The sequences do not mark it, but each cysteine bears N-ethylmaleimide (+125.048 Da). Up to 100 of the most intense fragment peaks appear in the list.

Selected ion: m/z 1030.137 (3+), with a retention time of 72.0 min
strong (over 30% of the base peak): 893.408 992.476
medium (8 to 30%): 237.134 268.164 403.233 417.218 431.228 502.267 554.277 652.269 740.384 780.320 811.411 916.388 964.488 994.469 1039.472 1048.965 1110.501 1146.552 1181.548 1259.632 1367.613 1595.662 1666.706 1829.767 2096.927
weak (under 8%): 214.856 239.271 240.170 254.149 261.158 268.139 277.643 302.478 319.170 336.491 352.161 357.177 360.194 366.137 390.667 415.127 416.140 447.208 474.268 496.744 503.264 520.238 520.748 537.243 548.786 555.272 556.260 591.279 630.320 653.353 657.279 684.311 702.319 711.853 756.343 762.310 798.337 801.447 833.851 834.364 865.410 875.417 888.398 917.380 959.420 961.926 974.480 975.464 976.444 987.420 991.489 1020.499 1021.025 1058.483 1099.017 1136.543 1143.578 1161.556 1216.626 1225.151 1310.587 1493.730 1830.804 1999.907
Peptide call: HVN(+0.98)GQDQIVPGLYACGEAACASVHGANR
Confidence in the match: 98%
Formula: C130H198N40O44S2; Explained intensity: 75%; Backbone bonds with an ion: 22 of 27; Protein: Succinate dehydrogenase [ubiquinone] flavoprotein subunit, mitochondrial (Sdha, Q920L2); Protein positions: 416-443; Species: Rattus norvegicus
Peak annotations: 992.476 b9, 893.408 b8, 1039.472 y9, 1110.501 y10, 1181.548 y11, 1048.965 y19^2, 1595.662 y14, 2096.927 y19, 1367.613 y13, 554.277 y5, 417.218 y4, 1259.632 b12, 780.320 b7, 268.164 internal-PGL, 1666.706 y15, 811.411 y8, 740.384 y7, 964.488 a9, 502.267 internal-PGLYA, 431.228 internal-PGLY, 237.134 b2, 1146.552 b11, 1829.767 y16, 652.269 b6, 1493.730 b14, 591.279 y11^2, 684.311 y13^2, 1310.587 y12, 496.744 b9^2, 975.464 b9-17, 447.208 b8^2, 865.410 a8, 974.480 b9-18, 537.243 b5, 415.127 internal-CGE, 254.149 internal-VPG, 352.161 b3, 520.238 y9^2, 653.353 y6, 798.337 y14^2, 390.667 b7^2, 833.851 y15^2, 277.643 y5^2, 630.320 b12^2, 416.140 internal-N(+0.98)GQD, 762.310 b7-18, 357.177 internal-DQI, 711.853 b13^2, 360.194 y3

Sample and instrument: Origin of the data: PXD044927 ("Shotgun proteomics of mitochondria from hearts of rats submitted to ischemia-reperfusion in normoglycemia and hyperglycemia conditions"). The sample analysed here came from Rattus norvegicus. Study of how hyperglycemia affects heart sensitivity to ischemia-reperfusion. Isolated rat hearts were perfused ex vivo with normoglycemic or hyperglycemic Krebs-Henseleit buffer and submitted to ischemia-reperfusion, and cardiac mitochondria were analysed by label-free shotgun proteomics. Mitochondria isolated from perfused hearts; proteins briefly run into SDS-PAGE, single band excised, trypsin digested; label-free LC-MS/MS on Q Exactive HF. Sample details: material: cardiac mitochondria; treatment: ex vivo ischemia-reperfusion; medium: hyperglycemic Krebs-Henseleit buffer. The sample was digested using trypsin. Note that the instrument was Q Exactive HF.